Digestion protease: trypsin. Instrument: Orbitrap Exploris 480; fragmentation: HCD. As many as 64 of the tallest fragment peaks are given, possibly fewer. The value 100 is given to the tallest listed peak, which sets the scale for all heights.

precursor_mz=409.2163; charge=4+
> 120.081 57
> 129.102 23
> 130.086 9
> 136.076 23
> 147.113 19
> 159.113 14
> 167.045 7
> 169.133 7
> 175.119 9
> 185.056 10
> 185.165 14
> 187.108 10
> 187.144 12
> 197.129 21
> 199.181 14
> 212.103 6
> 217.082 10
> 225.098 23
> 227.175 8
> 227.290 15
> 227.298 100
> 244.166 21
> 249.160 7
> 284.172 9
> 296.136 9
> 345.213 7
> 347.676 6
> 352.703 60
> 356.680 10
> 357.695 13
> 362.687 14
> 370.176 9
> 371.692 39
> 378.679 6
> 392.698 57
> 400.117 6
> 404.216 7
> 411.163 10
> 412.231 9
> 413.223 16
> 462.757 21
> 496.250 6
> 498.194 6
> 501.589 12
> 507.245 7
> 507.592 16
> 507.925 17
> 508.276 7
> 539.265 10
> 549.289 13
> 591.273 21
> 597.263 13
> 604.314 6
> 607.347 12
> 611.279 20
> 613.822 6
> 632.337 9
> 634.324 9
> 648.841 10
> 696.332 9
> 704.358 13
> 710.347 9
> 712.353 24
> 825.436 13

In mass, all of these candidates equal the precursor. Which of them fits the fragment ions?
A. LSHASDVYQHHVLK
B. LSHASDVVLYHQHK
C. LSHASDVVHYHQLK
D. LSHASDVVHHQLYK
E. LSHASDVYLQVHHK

Answer: B (LSHASDVVLYHQHK). The counts of b and y ions that match are 7 for A, 14 for B, 9 for C, 9 for D and 8 for E.

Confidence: confident
Assignments:
y1-18: 129.10
y1-17: 130.09
Y immonium: 136.08
y1: 147.11
y2: 284.17
internal-SHA: 296.14
y5^2+: 356.68
internal-HASD: 411.16
y3: 412.23
y6^2+: 413.22
y7^2+: 462.76
b5: 496.25
y13^3+: 507.59
y13^3+ isotope: 507.93
y4: 549.29
y10-18^2+: 604.31
b6: 611.28
y11^2+: 648.84
b7: 710.35
y5: 712.35
y6: 825.44